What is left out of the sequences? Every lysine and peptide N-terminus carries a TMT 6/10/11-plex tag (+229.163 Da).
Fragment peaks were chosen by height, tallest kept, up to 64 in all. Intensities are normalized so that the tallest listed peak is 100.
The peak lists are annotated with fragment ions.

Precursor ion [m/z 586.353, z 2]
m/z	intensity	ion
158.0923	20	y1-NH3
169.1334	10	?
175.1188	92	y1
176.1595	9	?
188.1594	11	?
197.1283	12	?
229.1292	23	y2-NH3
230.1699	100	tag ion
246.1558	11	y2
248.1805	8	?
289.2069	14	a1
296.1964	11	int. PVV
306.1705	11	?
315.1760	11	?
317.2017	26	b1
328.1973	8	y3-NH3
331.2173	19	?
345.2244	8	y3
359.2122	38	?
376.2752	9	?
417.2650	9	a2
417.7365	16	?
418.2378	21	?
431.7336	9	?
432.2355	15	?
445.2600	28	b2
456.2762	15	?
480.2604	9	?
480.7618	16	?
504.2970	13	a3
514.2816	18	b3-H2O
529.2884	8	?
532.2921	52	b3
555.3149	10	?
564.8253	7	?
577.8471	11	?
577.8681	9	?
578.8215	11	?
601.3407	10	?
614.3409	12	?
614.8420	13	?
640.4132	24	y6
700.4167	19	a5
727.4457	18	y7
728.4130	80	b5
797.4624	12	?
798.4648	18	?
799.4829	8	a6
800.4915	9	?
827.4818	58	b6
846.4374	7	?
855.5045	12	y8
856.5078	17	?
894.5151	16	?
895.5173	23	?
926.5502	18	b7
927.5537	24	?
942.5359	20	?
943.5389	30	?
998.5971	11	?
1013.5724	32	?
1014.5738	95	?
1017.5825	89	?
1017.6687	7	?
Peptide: SQSPVVVAR (99%)
PTMs: only the fixed ones
Formula: C48[13C]4H91N14[15N]O15
Calculated mass: 1170.6924 Da
Matched intensity: 47%
Backbone bonds with an ion: 7 of 8
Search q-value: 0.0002
Organism: Drosophila melanogaster
Neutral mass: 1170.691 Da
Order not shown by the fragments: P4-V5

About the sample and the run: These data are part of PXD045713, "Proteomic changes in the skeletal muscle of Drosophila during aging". Sample source (organism): Drosophila melanogaster. The sample: run type: fraction series; strain: w1118; material: thorax (skeletal muscle), male; mixed conditions: age 1 week and 8 weeks; fraction: 12. Proteins were proteolysed with trypsin. Which instrument and fragmentation? Orbitrap Fusion and HCD.